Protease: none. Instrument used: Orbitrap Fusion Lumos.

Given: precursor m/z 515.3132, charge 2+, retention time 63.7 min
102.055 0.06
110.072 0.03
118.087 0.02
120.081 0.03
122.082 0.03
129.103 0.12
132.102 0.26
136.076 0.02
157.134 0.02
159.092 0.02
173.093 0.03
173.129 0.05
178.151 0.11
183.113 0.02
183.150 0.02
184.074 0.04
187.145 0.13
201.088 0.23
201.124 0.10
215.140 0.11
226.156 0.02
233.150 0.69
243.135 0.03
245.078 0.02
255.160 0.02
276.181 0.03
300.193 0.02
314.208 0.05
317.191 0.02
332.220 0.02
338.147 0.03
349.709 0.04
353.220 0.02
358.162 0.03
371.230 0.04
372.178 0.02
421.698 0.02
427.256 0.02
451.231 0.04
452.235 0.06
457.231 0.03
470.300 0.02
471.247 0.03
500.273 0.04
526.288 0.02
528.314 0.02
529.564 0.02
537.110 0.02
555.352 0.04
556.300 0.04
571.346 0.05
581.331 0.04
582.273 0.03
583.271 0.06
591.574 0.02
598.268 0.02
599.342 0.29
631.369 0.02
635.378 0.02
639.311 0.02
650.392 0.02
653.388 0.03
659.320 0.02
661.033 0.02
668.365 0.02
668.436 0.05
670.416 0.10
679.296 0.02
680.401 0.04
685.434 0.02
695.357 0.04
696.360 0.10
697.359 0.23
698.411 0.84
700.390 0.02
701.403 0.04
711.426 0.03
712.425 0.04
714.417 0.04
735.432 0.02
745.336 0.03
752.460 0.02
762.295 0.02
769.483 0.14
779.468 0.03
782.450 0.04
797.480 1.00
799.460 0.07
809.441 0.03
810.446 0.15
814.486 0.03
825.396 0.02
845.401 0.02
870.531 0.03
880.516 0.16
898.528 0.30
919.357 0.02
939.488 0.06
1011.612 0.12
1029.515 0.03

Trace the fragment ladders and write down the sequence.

The 2+ precursor at m/z 515.3132 corresponds to a neutral mass of 1028.612 Da.

In the y series, reading runs from the C-terminus and begins at water plus a proton (19.018):
y1 132.102: +113.084 = L/I
y2 233.150: +101.048 = T
y3 332.220: +99.070 = V
Last y ion to MH+: 697.40 = residues left unassigned

b fragments, read from the N-terminus, starting with one proton (1.007):
b2 243.135: +242.128 = tentatively E + L/I, or K + N, order unknown
b3 371.230: +128.095 = K
b4 500.273: +129.043 = E
b5 599.342: +99.069 = V
b6 698.411: +99.069 = V
b7 797.480: +99.069 = V
b8 898.528: +101.048 = T
How far from the last b ion to MH+ minus water? 113.08 = L/I

The steps fix [gap 242.128]KEVVVTL, where a mass stands for residues that they leave open. L is written for L/I.

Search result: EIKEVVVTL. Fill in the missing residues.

EI accounts for the 242.128 gap (calc. 242.127).
Whole peptide: calculated 1028.612 Da, measured 1028.612.

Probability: 0.95
Other candidates: KLEEVVVTL (confidence 0.05)
Peak assignments (best match):
- y1, 132.10
- y2, 233.15
- y3, 332.22
- b2, 243.14
- b3, 371.23
- b4, 500.27
- b5, 599.34
- b6, 698.41
- b6²⁺, 349.71
- b7, 797.48
- b8, 898.53
- y3-H2O, 314.21
- y7-H2O, 769.48
- b3-H2O, 353.22
- b5-H2O, 581.33
- b6-H2O, 680.40
- b7-H2O, 779.47
- b8-H2O, 880.52
- a1, 102.06
- a2, 215.14
- a5, 571.35
- a6, 670.42
- a8, 870.53
- internal VT-CO, 173.13
- internal VT-H2O, 183.11
- internal VT, 201.12
- internal VVT, 300.19
- internal EVVV, 427.26
- internal IKEV, 470.30